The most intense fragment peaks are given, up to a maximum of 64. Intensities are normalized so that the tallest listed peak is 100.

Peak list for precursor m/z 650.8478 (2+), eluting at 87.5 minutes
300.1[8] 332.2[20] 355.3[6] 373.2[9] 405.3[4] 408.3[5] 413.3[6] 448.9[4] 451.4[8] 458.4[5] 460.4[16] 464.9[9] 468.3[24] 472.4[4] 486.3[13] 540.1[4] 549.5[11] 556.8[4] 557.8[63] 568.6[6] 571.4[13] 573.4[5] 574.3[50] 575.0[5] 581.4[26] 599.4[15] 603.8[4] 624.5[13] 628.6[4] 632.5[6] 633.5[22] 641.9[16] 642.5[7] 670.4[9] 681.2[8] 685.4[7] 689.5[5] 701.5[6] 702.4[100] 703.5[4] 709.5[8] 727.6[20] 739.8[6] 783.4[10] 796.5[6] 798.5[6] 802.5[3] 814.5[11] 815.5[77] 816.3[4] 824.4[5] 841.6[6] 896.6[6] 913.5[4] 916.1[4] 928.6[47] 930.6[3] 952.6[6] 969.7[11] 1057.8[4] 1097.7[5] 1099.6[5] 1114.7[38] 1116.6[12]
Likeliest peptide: SVGELLQNQFR[+10.0083] [secure, 99%]
Theoretical neutral mass: 1299.6811 Da | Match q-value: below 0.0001 | Protein match: DNA-directed RNA polymerase subunit beta (rpoB, A6QEJ4) | Measured neutral mass: 1299.681 Da
Identified fragments: 332.2 = y(2), 355.3 = b(4)-18, 373.2 = b(4), 408.3 = y(6)(2+), 460.4 = y(3), 464.9 = y(7)(2+), 468.3 = b(5)-18, 486.3 = b(5), 557.8 = y(9)(2+), 574.3 = y(4), 581.4 = b(6)-18, 599.4 = b(6), 641.9 = p-18(2+), 685.4 = y(5)-17, 702.4 = y(5), 703.5 = y(5) M+1, 709.5 = b(7)-18, 727.6 = b(7), 798.5 = y(6)-17, 815.5 = y(6), 816.3 = y(6) M+1, 824.4 = b(8)-17, 841.6 = b(8), 928.6 = y(7), 952.6 = b(9)-17, 969.7 = b(9), 1097.7 = y(9)-17, 1099.6 = b(10)-17, 1114.7 = y(9), 1116.6 = b(10)

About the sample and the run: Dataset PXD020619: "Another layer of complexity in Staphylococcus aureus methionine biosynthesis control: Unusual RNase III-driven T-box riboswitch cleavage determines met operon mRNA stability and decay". The analysed material came from Staphylococcus aureus subsp. aureus str. Newman. The proteins underwent trypsin digestion. Peptide fragmentation: CID. The fragment scans are low resolution (about ±0.5 m/z).